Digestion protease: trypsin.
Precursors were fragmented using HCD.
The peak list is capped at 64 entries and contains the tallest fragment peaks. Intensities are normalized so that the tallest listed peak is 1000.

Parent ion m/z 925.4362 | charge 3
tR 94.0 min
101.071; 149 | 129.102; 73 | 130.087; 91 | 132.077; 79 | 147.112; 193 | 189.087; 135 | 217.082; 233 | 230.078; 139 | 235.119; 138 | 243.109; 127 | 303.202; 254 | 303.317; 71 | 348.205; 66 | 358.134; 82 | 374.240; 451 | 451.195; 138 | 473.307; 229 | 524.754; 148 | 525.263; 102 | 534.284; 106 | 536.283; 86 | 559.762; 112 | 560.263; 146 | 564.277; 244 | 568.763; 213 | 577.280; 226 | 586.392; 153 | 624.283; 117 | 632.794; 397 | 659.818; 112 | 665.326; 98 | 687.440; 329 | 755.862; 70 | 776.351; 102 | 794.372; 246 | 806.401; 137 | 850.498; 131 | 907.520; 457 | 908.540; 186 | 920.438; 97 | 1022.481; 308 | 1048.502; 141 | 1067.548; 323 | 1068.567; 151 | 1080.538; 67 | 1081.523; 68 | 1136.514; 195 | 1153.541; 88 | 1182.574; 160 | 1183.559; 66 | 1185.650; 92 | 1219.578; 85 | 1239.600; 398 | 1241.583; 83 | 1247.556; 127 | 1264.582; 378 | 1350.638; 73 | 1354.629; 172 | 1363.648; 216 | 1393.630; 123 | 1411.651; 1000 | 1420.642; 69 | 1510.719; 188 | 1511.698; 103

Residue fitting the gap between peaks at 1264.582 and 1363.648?
Observed difference: 99.066. Matching residue: valine (V). Residue mass: 99.068.

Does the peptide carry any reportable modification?
Yes, it has carbamidomethylation on C17.

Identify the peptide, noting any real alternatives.
SEPHITELDNQVGDGDC[+57.0215]GYTLVAGVK (firm, 99%)

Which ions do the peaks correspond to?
{"147.112": "y1", "303.202": "y3", "374.240": "y4", "473.307": "y5", "586.392": "y6", "687.440": "y7", "850.498": "y8", "907.520": "y9", "1067.548": "y10", "534.284": "y10++", "1182.574": "y11", "1239.600": "y12", "1354.629": "y13", "1411.651": "y14", "1510.719": "y15", "755.862": "y15++", "217.082": "b2", "451.195": "b4", "564.277": "b5", "665.326": "b6", "794.372": "b7", "1022.481": "b9", "1136.514": "b10", "568.763": "b10++", "1264.582": "b11", "632.794": "b11++", "1363.648": "b12", "129.102": "y1-H2O", "130.087": "y1-NH3", "1393.630": "y14-H2O", "1153.541": "y22-H2O++", "776.351": "b7-H2O", "559.762": "b10-H2O++", "1247.556": "b11-NH3", "624.283": "b11-NH3++", "189.087": "a2", "536.283": "a5", "230.078": "internal DN", "235.119": "internal PH", "243.109": "internal NQ", "348.205": "internal PHI", "358.134": "internal DNQ", "101.071": "imm. Q", "560.263": "b10-H2O++ isotope"}

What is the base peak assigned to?
The peak at m/z 1411.651 is assigned to y14, which represents the last 14 residues (GDGDCGYTLVAGVK), charge 1+.

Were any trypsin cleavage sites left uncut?
There are none.